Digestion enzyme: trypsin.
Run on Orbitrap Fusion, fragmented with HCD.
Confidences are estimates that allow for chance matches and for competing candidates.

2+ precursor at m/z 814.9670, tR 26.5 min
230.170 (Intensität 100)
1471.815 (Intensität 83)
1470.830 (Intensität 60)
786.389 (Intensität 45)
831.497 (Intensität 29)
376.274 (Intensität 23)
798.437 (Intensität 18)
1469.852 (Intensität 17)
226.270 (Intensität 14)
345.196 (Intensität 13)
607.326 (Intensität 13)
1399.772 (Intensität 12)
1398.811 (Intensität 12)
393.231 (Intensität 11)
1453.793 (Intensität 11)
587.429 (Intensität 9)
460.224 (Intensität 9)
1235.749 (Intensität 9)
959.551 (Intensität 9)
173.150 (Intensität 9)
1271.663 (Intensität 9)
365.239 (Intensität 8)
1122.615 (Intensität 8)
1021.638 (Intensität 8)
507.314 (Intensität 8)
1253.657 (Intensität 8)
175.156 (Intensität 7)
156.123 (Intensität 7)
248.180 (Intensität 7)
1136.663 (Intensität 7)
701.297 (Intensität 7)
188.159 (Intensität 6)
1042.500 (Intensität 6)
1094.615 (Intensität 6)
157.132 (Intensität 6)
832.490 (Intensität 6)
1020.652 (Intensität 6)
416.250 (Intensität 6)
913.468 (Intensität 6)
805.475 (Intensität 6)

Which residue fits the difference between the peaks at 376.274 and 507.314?
They sit 131.040 apart, and that matches methionine (M) (residue mass 131.040).

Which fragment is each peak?
376.274 = y1 +K(tmt), 507.314 = y2 +M, 798.437 = y4 +QY, 913.468 = y5 +D, 1042.500 = y6 +E, 587.429 = b1 +(tmt)-K(tmt), 831.497 = b3 +ED, 959.551 = b4 +Q, 1122.615 = b5 +Y, 1253.657 = b6 +M, 1094.615 = a5, 230.170 = intact tag

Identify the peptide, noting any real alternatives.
{"(tmt)-K(tmt)EDQYMK(tmt)": 0.99}

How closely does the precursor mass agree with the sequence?
The error is -1.1 ppm, given a calculated m/z of 814.9679.

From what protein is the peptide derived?
Biliverdin reductase A (BLVRA, P53004), residues 194 to 200.

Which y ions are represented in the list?
y1, y2, y4, y5 and y6.